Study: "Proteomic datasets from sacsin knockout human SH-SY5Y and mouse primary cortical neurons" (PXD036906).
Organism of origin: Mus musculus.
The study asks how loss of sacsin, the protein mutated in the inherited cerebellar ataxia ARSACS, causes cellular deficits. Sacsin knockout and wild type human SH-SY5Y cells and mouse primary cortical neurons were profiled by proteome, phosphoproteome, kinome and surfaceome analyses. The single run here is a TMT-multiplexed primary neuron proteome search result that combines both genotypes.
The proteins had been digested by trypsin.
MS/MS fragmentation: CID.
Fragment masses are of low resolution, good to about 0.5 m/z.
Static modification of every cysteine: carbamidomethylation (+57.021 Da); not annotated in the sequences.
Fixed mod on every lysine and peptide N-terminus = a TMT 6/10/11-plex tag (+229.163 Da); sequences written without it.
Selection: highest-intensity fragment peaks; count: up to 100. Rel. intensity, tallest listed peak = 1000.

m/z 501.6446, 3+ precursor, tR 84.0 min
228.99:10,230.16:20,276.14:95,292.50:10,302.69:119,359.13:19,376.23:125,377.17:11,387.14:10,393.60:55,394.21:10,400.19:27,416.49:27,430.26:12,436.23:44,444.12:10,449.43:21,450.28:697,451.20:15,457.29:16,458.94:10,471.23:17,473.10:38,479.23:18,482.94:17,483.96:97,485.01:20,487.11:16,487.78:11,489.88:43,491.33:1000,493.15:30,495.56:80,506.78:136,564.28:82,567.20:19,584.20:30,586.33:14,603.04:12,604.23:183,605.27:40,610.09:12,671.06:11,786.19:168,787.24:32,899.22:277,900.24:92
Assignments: [(376.23, "y1"), (491.33, "y2"), (604.23, "y3"), (302.69, "y3(2+)"), (416.49, "y5(2+)"), (584.20, "b3"), (786.19, "b5"), (393.60, "b5(2+)"), (899.22, "b6"), (450.28, "b6(2+)"), (506.78, "b7(2+)"), (473.10, "y2-H2O"), (564.28, "b8(2+) or y8-H2O(2+)"), (495.56, "p-H2O(3+)"), (377.17, "y1 isotope"), (605.27, "y3 isotope"), (787.24, "b5 isotope"), (900.24, "b6 isotope")]
Peptide call: QLLSDLIDK
Estimated probability: 99%
Next best: none close
Chemical formula: C62[13C]8H121N13[15N]2O20
Mass error: -0.1 ppm
From protein: Plexin-A2 (Plxna2, P70207)
Protein positions: 1407-1415
Neutral mass: 1501.912 Da